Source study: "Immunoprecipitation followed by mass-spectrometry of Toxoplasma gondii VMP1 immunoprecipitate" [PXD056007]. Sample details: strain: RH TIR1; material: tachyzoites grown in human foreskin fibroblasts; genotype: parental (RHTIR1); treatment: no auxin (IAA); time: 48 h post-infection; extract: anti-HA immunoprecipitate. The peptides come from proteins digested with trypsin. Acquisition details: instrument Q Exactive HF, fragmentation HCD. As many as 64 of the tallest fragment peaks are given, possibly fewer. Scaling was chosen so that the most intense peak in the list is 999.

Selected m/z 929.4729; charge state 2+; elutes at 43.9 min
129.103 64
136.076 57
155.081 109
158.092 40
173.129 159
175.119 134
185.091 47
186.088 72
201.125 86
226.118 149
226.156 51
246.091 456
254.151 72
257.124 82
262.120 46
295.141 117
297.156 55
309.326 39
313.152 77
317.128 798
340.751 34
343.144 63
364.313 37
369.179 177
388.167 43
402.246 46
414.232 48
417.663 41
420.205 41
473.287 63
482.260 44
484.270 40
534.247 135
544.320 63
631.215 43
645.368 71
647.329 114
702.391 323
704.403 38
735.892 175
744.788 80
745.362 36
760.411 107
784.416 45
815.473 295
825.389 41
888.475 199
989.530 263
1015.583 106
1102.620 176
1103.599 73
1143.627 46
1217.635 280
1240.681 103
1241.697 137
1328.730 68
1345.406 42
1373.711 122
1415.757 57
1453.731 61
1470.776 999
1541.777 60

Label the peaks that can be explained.
mz,ion
175.119,y1 +R
420.205,y3 +NM
534.247,y4 +N
647.329,y5 +L
760.411,y6 +L
888.475,y7 +Q
989.530,y8 +T
1217.635,y10 +DL
1373.711,y12 +GV
1470.776,y13 +P
735.892,y13(2+)
246.091,b2 +MN
317.128,b3 +A
388.167,b4 +A
158.092,y1-NH3
155.081,int PG
186.088,int NA
226.118,int APG
254.151,int PGV
257.124,int NAA
297.156,int AAPG
369.179,int PGVD
482.260,int PGVDL

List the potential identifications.
#1 MNAAPGVDLTQLLNNMR [0.99]